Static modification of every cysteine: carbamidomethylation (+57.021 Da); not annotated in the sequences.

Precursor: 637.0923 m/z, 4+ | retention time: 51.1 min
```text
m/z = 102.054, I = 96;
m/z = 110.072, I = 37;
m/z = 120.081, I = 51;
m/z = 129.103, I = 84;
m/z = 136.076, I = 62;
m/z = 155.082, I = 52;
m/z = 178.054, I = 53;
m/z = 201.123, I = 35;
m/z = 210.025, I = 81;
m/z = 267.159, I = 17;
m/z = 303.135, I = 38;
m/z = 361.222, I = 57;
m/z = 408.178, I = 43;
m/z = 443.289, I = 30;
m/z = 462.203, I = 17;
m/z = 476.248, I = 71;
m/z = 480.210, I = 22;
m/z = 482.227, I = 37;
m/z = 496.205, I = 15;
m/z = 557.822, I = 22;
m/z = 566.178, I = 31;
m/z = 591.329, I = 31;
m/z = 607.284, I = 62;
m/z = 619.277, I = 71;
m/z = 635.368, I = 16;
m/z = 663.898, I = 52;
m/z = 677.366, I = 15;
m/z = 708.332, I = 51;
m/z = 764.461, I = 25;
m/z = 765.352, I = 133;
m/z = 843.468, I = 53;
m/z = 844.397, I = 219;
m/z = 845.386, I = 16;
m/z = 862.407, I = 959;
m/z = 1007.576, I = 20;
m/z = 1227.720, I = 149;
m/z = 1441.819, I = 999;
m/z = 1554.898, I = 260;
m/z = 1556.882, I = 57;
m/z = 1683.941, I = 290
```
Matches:
1. ATGGKYVPRAILVDLEPGTMDSVR (very strong, 99%)
Elemental formula: C111H185N31O35S
Calculated monoisotopic mass: 2544.3370 Da
Error: +1.2 ppm
Intensity explained: 81%
Bonds covered: 12 of 23
From protein: Tubulin beta chain (TUBB, P07437)
Protein's organism: Homo sapiens
Order not fixed by the main ion series: A1-V7, P8-I11, S22-R24
What each peak is:
1441.82,b(14)
862.41,y(8)
1683.94,b(16)
1554.90,b(15)
844.40,y(8)-H2O
1227.72,b(12)
765.35,y(7)
102.05,Imm-E
476.25,y(4)
136.08,Imm-Y
607.28,y(5)
361.22,y(3)
663.90,b(13)++
155.08,b(2)-H2O
708.33,y(6)
557.82,b(11)++
845.39,y(8)-NH3
677.37,b(7)

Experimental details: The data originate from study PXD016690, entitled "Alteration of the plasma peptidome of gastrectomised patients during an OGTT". Organism(s): Homo sapiens. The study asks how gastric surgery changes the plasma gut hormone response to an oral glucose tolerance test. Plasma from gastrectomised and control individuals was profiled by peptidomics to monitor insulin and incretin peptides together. Experimental condition: material: blood plasma; extract: acetonitrile precipitation and HLB solid-phase extraction (peptides). Take into account that no protease digestion was applied to these peptides. The instrument used was Q Exactive.